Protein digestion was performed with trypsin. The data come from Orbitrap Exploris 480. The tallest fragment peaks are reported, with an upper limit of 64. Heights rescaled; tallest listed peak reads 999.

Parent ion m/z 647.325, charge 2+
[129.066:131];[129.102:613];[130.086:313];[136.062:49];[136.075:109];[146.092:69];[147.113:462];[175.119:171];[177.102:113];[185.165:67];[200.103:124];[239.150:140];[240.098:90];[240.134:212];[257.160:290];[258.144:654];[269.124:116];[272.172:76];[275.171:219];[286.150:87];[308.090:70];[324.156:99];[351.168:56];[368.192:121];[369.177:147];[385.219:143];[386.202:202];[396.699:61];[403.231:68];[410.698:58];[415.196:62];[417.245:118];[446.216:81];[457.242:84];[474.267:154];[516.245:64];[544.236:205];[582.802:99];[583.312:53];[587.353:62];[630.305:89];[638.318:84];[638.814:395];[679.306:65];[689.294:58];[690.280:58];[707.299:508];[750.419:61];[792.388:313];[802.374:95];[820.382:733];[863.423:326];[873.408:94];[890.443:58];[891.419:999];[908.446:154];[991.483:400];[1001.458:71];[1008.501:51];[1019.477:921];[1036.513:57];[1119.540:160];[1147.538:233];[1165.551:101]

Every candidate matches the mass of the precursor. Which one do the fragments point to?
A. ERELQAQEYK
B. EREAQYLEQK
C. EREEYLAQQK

Which one? C, EREEYLAQQK.

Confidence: near certain, 99%
Matched peaks: [(147.113, "y1"), (275.171, "y2"), (403.231, "y3"), (474.267, "y4"), (587.353, "y5"), (750.419, "y6"), (1008.501, "y8"), (582.802, "y9++"), (286.150, "b2"), (415.196, "b3"), (544.236, "b4"), (707.299, "b5"), (820.382, "b6"), (410.698, "b6++"), (891.419, "b7"), (446.216, "b7++"), (1019.477, "b8"), (1147.538, "b9"), (129.102, "y1-H2O"), (130.086, "y1-NH3"), (257.160, "y2-H2O"), (258.144, "y2-NH3"), (385.219, "y3-H2O"), (386.202, "y3-NH3"), (457.242, "y4-NH3"), (991.483, "y8-NH3"), (269.124, "b2-NH3"), (689.294, "b5-H2O"), (690.280, "b5-NH3"), (802.374, "b6-H2O"), (873.408, "b7-H2O"), (1001.458, "b8-H2O"), (516.245, "a4"), (679.306, "a5"), (792.388, "a6"), (863.423, "a7"), (1119.540, "a9"), (638.318, "parent-H2O++"), (638.814, "parent-NH3++"), (200.103, "int. AQ"), (136.075, "immonium Y")]